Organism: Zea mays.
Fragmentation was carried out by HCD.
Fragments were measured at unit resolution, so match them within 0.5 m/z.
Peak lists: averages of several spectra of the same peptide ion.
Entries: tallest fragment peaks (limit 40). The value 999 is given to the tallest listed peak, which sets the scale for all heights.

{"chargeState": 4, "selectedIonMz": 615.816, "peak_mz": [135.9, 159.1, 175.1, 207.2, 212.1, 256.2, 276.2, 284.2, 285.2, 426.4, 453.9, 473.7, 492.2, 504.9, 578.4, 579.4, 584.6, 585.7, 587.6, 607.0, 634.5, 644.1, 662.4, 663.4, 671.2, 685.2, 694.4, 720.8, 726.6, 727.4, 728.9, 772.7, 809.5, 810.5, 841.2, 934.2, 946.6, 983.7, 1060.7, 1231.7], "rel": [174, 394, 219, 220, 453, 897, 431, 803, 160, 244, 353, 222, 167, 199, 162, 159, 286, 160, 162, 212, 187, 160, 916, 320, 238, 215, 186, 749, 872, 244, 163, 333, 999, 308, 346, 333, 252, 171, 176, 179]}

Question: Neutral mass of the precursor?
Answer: By the relation M = (m/z − 1.00728) × 4, M is 2459.235 Da.

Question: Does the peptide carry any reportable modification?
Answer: No, there is none to report.

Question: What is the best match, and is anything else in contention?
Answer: PWPNVDAHSGLLLNHFGLSETR, 99%

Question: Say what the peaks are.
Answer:
ion	m/z
y7	809.5
y6	662.4
a2	256.2
y20^3	726.6
b2	284.2
y2	276.2
immonium W	159.1
y15^2	841.2
y17^2	934.2
y14^2	772.7
y6+i	663.4
y7+i	810.5
y8	946.6
y8^2	473.7
y1	175.1
y19^3	694.4
y9	1060.7
y18^2	983.7
y4	492.2
y13^2	728.9
y10^2 or b11^2	587.6
y11^2	644.1